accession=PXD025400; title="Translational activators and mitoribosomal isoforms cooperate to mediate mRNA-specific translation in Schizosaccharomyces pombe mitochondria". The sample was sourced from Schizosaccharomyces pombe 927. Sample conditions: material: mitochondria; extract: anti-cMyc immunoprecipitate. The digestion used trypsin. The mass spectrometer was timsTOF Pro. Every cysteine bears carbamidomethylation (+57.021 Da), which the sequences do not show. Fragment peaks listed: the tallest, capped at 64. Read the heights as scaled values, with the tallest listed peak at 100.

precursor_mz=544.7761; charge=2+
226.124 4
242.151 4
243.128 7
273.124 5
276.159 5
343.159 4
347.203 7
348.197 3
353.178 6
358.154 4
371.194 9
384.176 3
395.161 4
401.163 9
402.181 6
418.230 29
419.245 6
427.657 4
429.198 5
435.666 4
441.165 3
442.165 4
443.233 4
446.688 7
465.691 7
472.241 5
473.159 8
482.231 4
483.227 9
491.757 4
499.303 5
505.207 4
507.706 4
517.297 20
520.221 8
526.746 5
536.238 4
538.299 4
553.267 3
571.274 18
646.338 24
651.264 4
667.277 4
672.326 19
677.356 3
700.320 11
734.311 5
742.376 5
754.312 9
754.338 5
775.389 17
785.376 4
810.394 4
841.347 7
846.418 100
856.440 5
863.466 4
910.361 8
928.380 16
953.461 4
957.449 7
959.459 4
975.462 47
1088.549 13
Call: LEAEEVAAEK
Match confidence: very strong, 99%
PTMs: none
Mass error: -1.9 ppm
Explained intensity: 49%
Stretches of unproven order: E9-K10
Annotation: 242.151 internal-VAA | 276.159 y2 | 371.194 internal-EVAA | 418.230 y4 | 429.198 internal-AEEV | 517.297 y5 | 646.338 y6 | 742.376 b7 | 775.389 y7 | 846.418 y8 | 957.449 y9-H2O | 975.462 y9 | 1088.549 prec